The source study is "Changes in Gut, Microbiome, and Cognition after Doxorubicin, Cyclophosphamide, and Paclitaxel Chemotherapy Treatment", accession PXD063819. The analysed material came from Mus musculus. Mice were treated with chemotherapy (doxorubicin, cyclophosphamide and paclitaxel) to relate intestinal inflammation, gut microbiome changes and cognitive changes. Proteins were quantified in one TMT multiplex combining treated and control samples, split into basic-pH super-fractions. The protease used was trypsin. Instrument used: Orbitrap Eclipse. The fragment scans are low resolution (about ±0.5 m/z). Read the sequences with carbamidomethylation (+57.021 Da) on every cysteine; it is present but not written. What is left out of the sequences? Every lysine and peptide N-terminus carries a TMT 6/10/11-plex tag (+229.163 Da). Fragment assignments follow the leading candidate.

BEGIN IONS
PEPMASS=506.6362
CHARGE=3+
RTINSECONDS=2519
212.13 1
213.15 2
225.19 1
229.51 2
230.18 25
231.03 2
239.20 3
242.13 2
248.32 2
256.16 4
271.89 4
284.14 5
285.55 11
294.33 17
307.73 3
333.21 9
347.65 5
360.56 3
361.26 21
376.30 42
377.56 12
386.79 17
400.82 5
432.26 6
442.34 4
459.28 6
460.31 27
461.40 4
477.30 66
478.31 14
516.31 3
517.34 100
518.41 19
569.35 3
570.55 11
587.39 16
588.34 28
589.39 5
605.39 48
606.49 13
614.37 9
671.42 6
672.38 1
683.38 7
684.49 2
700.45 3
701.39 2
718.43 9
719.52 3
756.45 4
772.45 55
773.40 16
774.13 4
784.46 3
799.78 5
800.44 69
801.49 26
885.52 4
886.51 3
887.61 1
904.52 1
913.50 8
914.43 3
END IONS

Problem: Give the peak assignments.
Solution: y1 +K at 376.30; y2 +T at 477.30; y2²⁺ at 239.20; y3 +Q at 605.39; y4 +L at 718.43; b6 at 800.44; b6²⁺ at 400.82; b7 +L at 913.50; y2-NH3 at 460.31; y3-H2O at 587.39; y3-NH3 at 588.34; y4-H2O at 700.45; y2-NH3+i at 461.40; y2+i at 478.31; y3-NH3+i at 589.39; y3+i at 606.49; y4+i at 719.52; b6+i at 801.49; b7+i at 914.43

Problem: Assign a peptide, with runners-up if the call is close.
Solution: {"EIEAAGLQTK": "99%"}

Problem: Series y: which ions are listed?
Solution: y1, y2, y3 and y4.

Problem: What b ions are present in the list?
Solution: b6 and b7.